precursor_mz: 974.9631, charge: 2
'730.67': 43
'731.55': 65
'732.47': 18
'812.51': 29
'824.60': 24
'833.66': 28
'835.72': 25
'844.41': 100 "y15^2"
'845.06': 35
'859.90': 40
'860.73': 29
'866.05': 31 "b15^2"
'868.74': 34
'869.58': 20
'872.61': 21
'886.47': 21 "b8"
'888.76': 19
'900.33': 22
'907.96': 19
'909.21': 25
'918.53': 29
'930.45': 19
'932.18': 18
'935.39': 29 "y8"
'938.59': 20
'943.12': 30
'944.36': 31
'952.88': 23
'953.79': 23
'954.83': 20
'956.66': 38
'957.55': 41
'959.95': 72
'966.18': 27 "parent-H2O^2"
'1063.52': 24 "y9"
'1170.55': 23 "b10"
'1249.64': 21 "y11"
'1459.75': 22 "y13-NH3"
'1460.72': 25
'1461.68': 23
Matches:
  NM[Oxidation]PNLNADQRN[Deamidated]GFIQSL, fair

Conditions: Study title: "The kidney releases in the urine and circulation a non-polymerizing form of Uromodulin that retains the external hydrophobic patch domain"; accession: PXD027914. Sample origin: Homo sapiens. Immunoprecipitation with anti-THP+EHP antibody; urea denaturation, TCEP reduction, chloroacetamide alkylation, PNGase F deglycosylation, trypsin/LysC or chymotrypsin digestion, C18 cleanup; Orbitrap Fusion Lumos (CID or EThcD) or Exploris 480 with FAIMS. Recorded for this sample: method: Orbitrap Fusion Lumos, chymotrypsin digest, CID. Digestion of the proteins employed chymotrypsin. MS2 fragmentation method: CID. Fragment masses are of low resolution, good to about 0.5 m/z.